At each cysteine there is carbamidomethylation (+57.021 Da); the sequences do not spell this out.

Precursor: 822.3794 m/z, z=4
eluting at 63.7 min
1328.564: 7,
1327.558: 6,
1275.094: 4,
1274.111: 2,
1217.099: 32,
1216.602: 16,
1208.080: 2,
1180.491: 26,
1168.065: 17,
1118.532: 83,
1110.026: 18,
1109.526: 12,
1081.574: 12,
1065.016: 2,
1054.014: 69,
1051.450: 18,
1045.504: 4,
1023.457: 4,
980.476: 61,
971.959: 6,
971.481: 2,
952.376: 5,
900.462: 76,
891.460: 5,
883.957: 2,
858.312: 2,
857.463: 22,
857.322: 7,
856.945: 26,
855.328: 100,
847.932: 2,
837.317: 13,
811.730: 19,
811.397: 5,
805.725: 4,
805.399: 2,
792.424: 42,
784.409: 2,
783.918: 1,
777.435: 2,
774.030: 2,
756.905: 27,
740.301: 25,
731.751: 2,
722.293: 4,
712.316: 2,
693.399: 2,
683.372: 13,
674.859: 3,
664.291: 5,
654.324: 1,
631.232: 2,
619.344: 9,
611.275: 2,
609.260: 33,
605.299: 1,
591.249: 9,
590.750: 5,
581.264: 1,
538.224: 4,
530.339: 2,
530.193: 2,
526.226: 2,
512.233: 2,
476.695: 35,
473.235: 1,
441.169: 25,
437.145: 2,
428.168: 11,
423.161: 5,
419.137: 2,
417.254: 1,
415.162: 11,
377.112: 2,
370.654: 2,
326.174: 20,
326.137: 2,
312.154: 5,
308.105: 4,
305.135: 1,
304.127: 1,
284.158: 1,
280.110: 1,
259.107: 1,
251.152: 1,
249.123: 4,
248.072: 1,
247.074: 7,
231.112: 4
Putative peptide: SHTDPAMDPVEFCSEAFQRPYQYLK[GG]R, probability 98%
Mods: a diglycine remnant of ubiquitin on K25; Intensity explained: 88%; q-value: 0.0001; From protein: E3 ubiquitin-protein ligase RNF213 (Rnf213, E9Q555); Position in protein: 2109-2134; Measured neutral mass: 3285.488 Da; Order not shown by the fragments: S1-D4, P20-Q22, K25-R26
Identified fragments: 855.328 = b8+; 1118.532 = y16++; 900.462 = y13++; 1054.014 = y15++; 980.476 = y14++; 792.424 = y11++; 476.695 = b9++; 609.260 = b6+; 1217.099 = y18++ isotope; 756.905 = y10++; 1180.491 = b11+; 856.945 = y12++; 441.169 = b4+; 740.301 = b7+; 1051.450 = b10+; 1110.026 = y16-NH3++; 1168.065 = y17++; 1216.602 = y18++; 837.317 = b8-H2O+; 683.372 = y9++; 1081.574 = y7+; 1109.526 = y16-H2O++; 428.168 = b8++; 415.162 = DPAM internal; 619.344 = y8++; 591.249 = b6-H2O+; 247.074 = MD internal; 1328.564 = b12+ isotope; 1327.558 = b12+; 971.959 = y14-NH3++; 590.750 = b11++; 312.154 = DPV internal; 423.161 = b4-H2O+; 811.397 = y18+++; 891.460 = y13-H2O++; 952.376 = b9+; 722.293 = b7-H2O+; 1023.457 = a10+; 1045.504 = y15-NH3++; 308.105 = FC internal; 538.224 = b5+; 674.859 = y9-NH3++; 419.137 = EFC-H2O internal; 1274.111 = y19++; 693.399 = y4+; 437.145 = EFC internal; 370.654 = b7++; 1208.080 = y18-NH3++; 526.226 = b10++; 847.932 = y12-H2O++; 530.339 = y3+; 377.112 = CSE internal; 783.918 = y11-NH3++; 305.135 = b6++; 473.235 = PVEF internal; 280.110 = FC-CO internal; 417.254 = y2+; 581.264 = a6+; 248.072 = CS internal

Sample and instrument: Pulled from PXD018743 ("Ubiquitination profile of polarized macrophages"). Species sampled: Mus musculus. Conditions of this sample: material: macrophages; treatment: lipopolysaccharide; extract: K-ε-GG ubiquitin remnant peptide enrichment. Proteolysis was carried out with trypsin. Which instrument and fragmentation? Q Exactive and HCD.